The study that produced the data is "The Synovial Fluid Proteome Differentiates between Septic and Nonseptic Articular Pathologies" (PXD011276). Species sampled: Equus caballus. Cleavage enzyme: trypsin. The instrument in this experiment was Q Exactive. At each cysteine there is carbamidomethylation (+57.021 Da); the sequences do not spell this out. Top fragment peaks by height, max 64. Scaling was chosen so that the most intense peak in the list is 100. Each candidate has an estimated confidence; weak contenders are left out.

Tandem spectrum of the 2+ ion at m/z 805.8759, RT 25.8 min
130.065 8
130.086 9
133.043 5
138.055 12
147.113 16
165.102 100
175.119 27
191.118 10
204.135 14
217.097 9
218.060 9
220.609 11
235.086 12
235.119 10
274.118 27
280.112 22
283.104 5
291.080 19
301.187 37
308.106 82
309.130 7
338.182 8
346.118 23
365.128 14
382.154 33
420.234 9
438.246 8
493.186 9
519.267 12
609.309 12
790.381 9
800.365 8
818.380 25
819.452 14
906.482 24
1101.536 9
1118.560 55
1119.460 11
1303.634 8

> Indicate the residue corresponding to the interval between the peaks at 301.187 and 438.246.
The gap amounts to 137.059; the matching residue is histidine (H) at residue mass 137.059.

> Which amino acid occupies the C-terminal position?
The residue is lysine (K).

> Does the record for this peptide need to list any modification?
No, none to report.

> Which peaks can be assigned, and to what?
- y1-NH3, 130.09
- Imm-C(cam), 133.04
- y1, 147.11
- y2, 204.14
- internal CG, 218.06
- internal HP, 235.12
- a2, 280.11
- y3, 301.19
- b2, 308.11
- internal GNH, 309.13
- internal CGQ, 346.12
- b3, 365.13
- y4-H2O, 420.23
- y4, 438.25
- b4, 493.19
- internal PLGNH, 519.27
- y6, 609.31
- y8, 819.45
- y9, 906.48
- y11-NH3, 1101.54
- y11, 1118.56
- y13, 1303.63

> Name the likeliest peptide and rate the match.
FCGQPDSPLGNHPGK - 99%

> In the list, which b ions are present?
b2, b3 and b4.

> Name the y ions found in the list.
y1, y2, y3, y4, y6, y8, y9, y11 and y13.

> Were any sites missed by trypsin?
No, none.